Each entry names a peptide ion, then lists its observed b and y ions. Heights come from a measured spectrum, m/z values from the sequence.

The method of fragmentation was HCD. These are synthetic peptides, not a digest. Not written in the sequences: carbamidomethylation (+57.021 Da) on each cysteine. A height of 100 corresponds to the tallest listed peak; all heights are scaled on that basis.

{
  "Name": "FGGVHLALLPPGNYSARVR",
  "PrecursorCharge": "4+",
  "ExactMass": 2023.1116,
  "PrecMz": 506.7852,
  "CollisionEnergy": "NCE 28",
  "peaks": {"175.119": [4, "y1"], "205.097": [2, "b2"], "340.518": [4, "y9 3+"], "341.687": [2, "b7 2+"], "372.868": [46, "y10 3+"], "461.746": [5, "y8 2+"], "498.246": [5, "b5"], "510.273": [68, "y9 2+"], "555.318": [4, "y15 3+"], "558.799": [100, "y10 2+"], "611.330": [3, "b6"], "615.341": [6, "y11 2+"], "626.355": [14, "y18 3+"], "637.356": [2, "b13 2+"], "671.883": [6, "y12 2+"], "682.367": [11, "b7"], "707.402": [8, "y13 2+"], "763.944": [4, "y14 2+"], "795.451": [32, "b8"], "908.535": [20, "b9"]}
}

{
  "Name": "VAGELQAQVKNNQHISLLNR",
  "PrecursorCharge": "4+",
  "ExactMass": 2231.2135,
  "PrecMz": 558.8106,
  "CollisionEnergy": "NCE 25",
  "peaks": {"171.113": [16, "b2"], "175.119": [1, "y1"], "228.134": [1, "b3"], "289.162": [1, "y2"], "357.177": [1, "b4"], "402.246": [1, "y3"], "426.756": [1, "y7 2+"], "446.253": [1, "y11 3+"], "470.261": [1, "b5"], "479.276": [1, "y12 3+"], "506.599": [1, "b14 3+"], "515.330": [1, "y4"], "521.962": [1, "y13 3+"], "544.294": [1, "b15 3+"], "545.641": [1, "y14 3+"], "547.807": [1, "y9 2+"], "588.327": [3, "y15 3+"], "602.362": [5, "y5"], "604.828": [1, "y10 2+"], "626.022": [11, "y16 3+"], "668.876": [2, "y11 2+"], "669.036": [4, "y17 3+"], "688.043": [100, "y18 3+"], "690.865": [1, "b13 2+"], "711.722": [54, "y19 3+"], "715.446": [2, "y6"], "718.410": [2, "y12 2+"], "759.395": [1, "b14 2+"], "782.439": [2, "y13 2+"], "797.415": [1, "b8"], "817.958": [4, "y14 2+"], "852.505": [1, "y7"], "881.987": [2, "y15 2+"], "938.529": [1, "y16 2+"]}
}

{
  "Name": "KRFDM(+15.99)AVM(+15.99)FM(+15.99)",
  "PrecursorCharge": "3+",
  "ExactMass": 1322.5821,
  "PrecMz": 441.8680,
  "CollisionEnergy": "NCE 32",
  "peaks": {"166.053": [100, "y1"], "274.153": [6, "b4 2+"], "313.122": [19, "y2"], "347.671": [6, "b5 2+"], "383.189": [28, "b6 2+"], "432.723": [50, "b7 2+"], "460.157": [2, "y3"], "506.241": [9, "b8 2+"], "547.299": [15, "b4"], "579.775": [2, "b9 2+"], "694.334": [9, "b5"], "765.371": [14, "b6"], "864.440": [12, "b7"]}
}

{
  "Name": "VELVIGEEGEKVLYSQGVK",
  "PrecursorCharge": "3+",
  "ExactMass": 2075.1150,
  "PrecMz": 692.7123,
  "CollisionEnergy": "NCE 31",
  "peaks": {"147.113": [7, "y1"], "229.118": [100, "b2"], "303.203": [8, "y3"], "341.182": [18, "y6 2+"], "342.202": [48, "b3"], "431.261": [3, "y4"], "441.271": [13, "b4"], "518.293": [11, "y5"], "681.357": [15, "y6"], "761.891": [48, "y14 2+"], "794.441": [16, "y7"], "818.433": [83, "y15 2+"], "867.967": [34, "y16 2+"], "869.461": [5, "b8"], "893.509": [11, "y8"], "915.978": [3, "b17 2+"], "924.509": [43, "y17 2+"], "989.031": [9, "y18 2+"], "1021.604": [9, "y9"], "1150.647": [4, "y10"], "1207.668": [10, "y11"], "1336.711": [3, "y12"]}
}

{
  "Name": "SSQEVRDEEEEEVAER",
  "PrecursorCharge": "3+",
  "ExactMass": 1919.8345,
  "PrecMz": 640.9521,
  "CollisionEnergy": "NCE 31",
  "peaks": {"175.071": [27, "b2"], "175.119": [35, "y1"], "303.130": [3, "b3"], "304.162": [11, "y2"], "375.199": [58, "y3"], "432.173": [7, "b4"], "466.209": [3, "b8 2+"], "474.267": [61, "y4"], "530.731": [3, "b9 2+"], "595.252": [3, "b10 2+"], "603.310": [60, "y5"], "659.773": [3, "b11 2+"], "695.808": [35, "y11 2+"], "732.352": [51, "y6"], "745.342": [82, "y12 2+"], "802.369": [6, "b7"], "809.863": [100, "y13 2+"], "861.395": [32, "y7"], "873.892": [87, "y14 2+"], "917.409": [16, "y15 2+"], "931.412": [19, "b8"], "990.437": [13, "y8"], "1060.454": [21, "b9"], "1119.480": [4, "y9"], "1189.497": [16, "b10"], "1234.507": [4, "y10"], "1318.539": [6, "b11"], "1447.582": [3, "b12"]}
}

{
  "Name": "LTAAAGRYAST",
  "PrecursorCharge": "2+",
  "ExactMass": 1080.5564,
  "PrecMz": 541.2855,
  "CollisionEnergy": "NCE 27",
  "peaks": {"120.066": [9, "y1"], "207.098": [14, "y2"], "215.139": [46, "b2"], "278.135": [1, "y3"], "286.176": [9, "b3"], "321.190": [1, "b7 2+"], "357.213": [12, "b4"], "363.182": [3, "y7 2+"], "398.701": [3, "y8 2+"], "402.722": [2, "b8 2+"], "428.250": [5, "b5"], "434.220": [7, "y9 2+"], "438.240": [3, "b9 2+"], "441.198": [1, "y4"], "481.756": [4, "b10 2+"], "484.743": [5, "y10 2+"], "597.299": [2, "y5"], "641.373": [3, "b7"], "654.321": [45, "y6"], "725.358": [55, "y7"], "796.395": [48, "y8"], "804.436": [3, "b8"], "867.432": [100, "y9"], "875.473": [17, "b9"], "962.505": [6, "b10"], "968.480": [19, "y10"]}
}